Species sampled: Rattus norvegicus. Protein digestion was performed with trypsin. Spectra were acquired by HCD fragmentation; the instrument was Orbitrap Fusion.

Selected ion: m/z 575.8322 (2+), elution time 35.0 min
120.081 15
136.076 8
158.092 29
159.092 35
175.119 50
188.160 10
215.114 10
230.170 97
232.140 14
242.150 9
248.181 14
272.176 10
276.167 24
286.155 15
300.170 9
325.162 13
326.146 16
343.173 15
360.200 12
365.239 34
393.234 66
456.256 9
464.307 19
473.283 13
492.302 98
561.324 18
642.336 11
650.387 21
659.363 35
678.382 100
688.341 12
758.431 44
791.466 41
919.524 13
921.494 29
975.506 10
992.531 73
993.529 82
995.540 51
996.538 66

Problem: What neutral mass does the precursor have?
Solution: Evaluating 2 × (m/z − 1.00728) gives 1149.650 Da.

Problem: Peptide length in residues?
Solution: The peptide has 7 residues.

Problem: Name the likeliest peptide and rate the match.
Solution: {"(tmt)-YVWLQGR": "99%"}

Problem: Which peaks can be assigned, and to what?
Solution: [(678.382, "b3"), (492.302, "b2"), (230.170, "whole tag"), (393.234, "b1"), (175.119, "y1"), (758.431, "y6"), (791.466, "b4"), (659.363, "y5"), (159.092, "immonium W"), (365.239, "a1"), (158.092, "y1-NH3"), (650.387, "a3"), (464.307, "a2"), (343.173, "y3-NH3"), (286.155, "int(VW)"), (232.140, "y2"), (919.524, "b5"), (473.283, "y4"), (360.200, "y3"), (642.336, "y5-NH3"), (272.176, "int(WL-CO)"), (215.114, "y2-NH3"), (242.150, "int(LQ)"), (300.170, "int(WL)"), (456.256, "y4-NH3"), (136.076, "immonium Y")]

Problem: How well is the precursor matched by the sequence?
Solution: The m/z calculates to 575.8322, so the error is +0.1 ppm.